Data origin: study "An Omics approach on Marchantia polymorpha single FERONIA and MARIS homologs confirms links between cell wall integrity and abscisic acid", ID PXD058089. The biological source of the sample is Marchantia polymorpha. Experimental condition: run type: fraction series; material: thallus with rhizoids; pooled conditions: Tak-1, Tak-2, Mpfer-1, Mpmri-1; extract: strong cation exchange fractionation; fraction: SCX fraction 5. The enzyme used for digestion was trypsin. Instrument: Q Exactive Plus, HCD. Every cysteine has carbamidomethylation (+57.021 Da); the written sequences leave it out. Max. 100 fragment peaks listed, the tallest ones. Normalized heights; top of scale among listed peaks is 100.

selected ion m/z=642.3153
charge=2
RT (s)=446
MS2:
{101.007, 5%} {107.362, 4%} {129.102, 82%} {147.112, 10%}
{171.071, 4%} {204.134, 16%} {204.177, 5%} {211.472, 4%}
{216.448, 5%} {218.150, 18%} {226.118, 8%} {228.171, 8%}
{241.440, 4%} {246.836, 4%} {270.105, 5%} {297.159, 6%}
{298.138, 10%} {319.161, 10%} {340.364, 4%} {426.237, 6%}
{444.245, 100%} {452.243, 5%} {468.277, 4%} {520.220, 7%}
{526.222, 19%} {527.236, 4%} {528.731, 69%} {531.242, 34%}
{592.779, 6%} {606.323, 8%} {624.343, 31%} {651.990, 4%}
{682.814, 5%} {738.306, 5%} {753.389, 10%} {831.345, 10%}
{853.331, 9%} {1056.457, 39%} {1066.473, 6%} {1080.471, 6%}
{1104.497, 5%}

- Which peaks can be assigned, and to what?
  147.11: y1 +K; 204.13: y2 +G; 319.16: y3 +N[Deamidated]; 531.24: y5 +PD; 831.35: y8 +AND; 1056.46: y10 +PQ; 528.73: y10^2+; 592.78: y11^2+ +K; 228.17: b2 +VK; 753.39: b7; 129.10: y1-H2O; 520.22: y10-NH3^2+; 526.22: int. PQAND

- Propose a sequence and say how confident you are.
  VKPQANDPDN[Deamidated]GK
How sure: 99%
Alternative assignments: n/a

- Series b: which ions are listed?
  b2 and b7.

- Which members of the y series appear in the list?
  y1, y2, y3, y5, y8, y10 and y11.

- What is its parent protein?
  Tyrosine decarboxylase (AXG93_4577s1120, A0A176W4Y0), residues 453 to 464 (not unique: other genes encoding it, 1).

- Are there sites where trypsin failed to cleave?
  Missed cleavages: none.